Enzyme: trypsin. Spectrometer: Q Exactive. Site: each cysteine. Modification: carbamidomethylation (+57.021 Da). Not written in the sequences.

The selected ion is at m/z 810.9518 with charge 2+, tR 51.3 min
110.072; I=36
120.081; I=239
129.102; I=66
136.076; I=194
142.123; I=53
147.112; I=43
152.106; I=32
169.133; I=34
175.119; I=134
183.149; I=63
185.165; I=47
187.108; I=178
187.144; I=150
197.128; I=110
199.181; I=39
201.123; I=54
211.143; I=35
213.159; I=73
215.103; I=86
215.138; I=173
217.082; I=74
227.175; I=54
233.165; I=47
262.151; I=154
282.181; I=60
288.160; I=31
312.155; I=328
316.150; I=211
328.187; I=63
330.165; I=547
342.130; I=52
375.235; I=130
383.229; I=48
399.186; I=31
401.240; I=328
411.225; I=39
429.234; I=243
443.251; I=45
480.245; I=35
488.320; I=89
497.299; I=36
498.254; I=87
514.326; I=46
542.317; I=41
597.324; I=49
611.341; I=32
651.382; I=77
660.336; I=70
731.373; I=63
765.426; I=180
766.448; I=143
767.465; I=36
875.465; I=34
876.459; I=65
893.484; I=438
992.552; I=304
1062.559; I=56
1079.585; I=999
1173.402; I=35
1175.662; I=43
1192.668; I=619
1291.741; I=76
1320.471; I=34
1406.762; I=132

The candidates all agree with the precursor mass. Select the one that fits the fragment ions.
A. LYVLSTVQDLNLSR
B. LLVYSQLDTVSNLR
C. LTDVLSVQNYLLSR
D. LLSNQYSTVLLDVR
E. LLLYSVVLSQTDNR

Best fit: C
The number of matched b and y ions is 3 for A, 2 for B, 16 for C, 3 for D and 2 for E.

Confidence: very strong
Peak identities: 136.076 (imm. Y) | 175.119 (y1) | 185.165 (int VL-CO) | 187.108 (int SV) | 187.144 (a2) | 197.128 (b2-H2O) | 199.181 (int LL-CO) | 201.123 (int LS) | 213.159 (int VL) | 215.103 (int DV) | 215.138 (b2) | 217.082 (int TD) | 227.175 (int LL) | 262.151 (y2) | 312.155 (b3-H2O) | 316.150 (int TDV) | 328.187 (int DVL) | 330.165 (b3) | 375.235 (y3) | 401.240 (a4) | 411.225 (b4-H2O) | 429.234 (b4) | 488.320 (y4) | 514.326 (a5) | 542.317 (b5) | 611.341 (b6-H2O) | 651.382 (y5) | 765.426 (y6) | 875.465 (y7-H2O) | 876.459 (y7-NH3) | 893.484 (y7) | 992.552 (y8) | 1062.559 (y9-NH3) | 1079.585 (y9) | 1192.668 (y10) | 1291.741 (y11) | 1406.762 (y12)